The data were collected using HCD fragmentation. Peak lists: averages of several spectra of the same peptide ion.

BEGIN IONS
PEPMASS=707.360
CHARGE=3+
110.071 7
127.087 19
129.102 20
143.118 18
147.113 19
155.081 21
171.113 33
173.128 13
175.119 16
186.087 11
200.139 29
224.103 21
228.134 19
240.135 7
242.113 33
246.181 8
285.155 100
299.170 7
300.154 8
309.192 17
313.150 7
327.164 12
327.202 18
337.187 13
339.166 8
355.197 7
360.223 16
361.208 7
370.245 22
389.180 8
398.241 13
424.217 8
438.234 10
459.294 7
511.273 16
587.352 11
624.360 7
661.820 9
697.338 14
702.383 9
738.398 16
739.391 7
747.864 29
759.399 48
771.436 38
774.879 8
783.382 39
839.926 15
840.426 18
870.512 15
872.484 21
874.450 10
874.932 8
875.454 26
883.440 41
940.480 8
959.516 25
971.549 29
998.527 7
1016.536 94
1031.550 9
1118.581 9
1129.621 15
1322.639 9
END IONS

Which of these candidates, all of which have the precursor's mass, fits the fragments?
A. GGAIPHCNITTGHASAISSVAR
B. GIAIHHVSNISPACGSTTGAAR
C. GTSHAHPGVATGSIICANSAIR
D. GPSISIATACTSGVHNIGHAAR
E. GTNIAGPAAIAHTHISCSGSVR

D fits best. The b and y ion matches total 4 for A, 4 for B, 2 for C, 18 for D and 2 for E.

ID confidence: 99%
Identified fragments: immonium H (110.071) | a(2) (127.087) | b(2) (155.081) | y(1) (175.119) | b(3)-H2O (224.103) | b(3) (242.113) | NIG internal (285.155) | a(4) (327.202) | b(4)-H2O (337.187) | b(4) (355.197) | b(5)-H2O (424.217) | y(8) 2+ (438.234) | y(5) (511.273) | y(6) (624.360) | y(13) 2+ (661.820) | y(14) 2+ (697.338) | y(7) (738.398) | y(7) isotope (739.391) | y(15) 2+ (747.864) | y(16) 2+ (783.382) | y(17) 2+ (839.926) | y(17) 2+ isotope (840.426) | y(18)-NH3 2+ (874.932) | y(8) (875.454) | y(18) 2+ (883.440) | y(10) (1031.550) | y(11) (1118.581) | y(13) (1322.639)